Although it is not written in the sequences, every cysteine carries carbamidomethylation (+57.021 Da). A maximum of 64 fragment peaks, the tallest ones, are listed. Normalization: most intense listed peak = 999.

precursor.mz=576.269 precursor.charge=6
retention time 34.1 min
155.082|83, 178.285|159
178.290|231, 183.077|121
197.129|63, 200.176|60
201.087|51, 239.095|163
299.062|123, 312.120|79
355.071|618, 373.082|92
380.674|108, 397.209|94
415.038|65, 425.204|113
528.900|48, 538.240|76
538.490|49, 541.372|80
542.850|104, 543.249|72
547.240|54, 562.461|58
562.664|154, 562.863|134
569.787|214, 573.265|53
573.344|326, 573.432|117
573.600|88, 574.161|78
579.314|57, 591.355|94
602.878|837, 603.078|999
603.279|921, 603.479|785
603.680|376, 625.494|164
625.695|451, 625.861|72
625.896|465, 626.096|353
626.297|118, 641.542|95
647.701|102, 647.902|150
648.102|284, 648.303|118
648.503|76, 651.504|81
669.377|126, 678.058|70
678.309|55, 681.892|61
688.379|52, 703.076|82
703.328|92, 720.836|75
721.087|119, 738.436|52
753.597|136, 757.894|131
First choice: EAEIMAVFHYIPLHGCPAGEHFGEFHGEDR, about even
Measured neutral mass: 3451.570 Da
Identified fragments:
183.077: b2-H2O
201.087: b2
312.120: b3-H2O
380.674: y6++
425.204: b4-H2O
528.900: y14+++
538.240: y9-H2O++
547.240: y9++
573.265: precursor-H2O^6
573.432: precursor-NH3^6
573.600: precursor-NH3^6 iso1
757.894: b13++

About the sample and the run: This sample is of Escherichia coli origin. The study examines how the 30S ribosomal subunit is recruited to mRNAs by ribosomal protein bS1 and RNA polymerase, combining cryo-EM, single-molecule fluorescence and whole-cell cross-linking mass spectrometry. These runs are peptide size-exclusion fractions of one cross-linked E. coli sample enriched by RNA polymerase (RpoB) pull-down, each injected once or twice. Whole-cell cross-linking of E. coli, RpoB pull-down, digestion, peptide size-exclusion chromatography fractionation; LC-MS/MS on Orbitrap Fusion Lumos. Recorded for this sample: fraction: peptide SEC fraction 6. Protease: trypsin. Acquisition details: instrument Orbitrap Fusion Lumos, fragmentation HCD.